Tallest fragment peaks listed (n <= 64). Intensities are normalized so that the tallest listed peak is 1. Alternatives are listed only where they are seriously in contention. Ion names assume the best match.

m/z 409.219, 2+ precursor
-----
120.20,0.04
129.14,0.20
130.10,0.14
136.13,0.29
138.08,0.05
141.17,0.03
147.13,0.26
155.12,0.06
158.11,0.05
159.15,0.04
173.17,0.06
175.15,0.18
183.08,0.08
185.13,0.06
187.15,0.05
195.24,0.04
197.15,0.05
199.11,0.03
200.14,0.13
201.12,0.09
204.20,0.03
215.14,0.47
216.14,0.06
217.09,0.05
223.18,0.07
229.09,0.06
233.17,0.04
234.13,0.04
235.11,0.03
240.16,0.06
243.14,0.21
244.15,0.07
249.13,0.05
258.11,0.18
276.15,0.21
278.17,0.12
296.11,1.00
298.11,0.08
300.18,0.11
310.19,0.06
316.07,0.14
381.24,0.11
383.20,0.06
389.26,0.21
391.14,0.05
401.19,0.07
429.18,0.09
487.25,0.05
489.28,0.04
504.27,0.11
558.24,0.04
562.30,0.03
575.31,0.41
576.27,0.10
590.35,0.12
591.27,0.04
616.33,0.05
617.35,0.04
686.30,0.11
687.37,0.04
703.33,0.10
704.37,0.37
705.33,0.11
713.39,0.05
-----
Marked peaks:
y1	147.13
y2	276.15
y3	389.26
y4	504.27
y5	575.31
y6	704.37
b2	243.14
b4	429.18
y1-H2O	129.14
y2-H2O	258.11
y4-NH3	487.25
y5-NH3	558.24
y6-H2O	686.30
b3-H2O	296.11
a2	215.14
y5 13C	576.27
y6 13C	705.33
Candidate peptides:
  LEADLEK, fair
  IEADIEK, speculative
Mass alone cannot separate the I and L versions.
Neutral mass: 816.423 Da

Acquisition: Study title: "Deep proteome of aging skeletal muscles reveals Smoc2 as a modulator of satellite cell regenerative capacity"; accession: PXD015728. The sample originates from Homo sapiens. The peptides come from proteins digested with trypsin. Acquired on Orbitrap Fusion Lumos. Expect fragment mass errors of up to 0.5 m/z.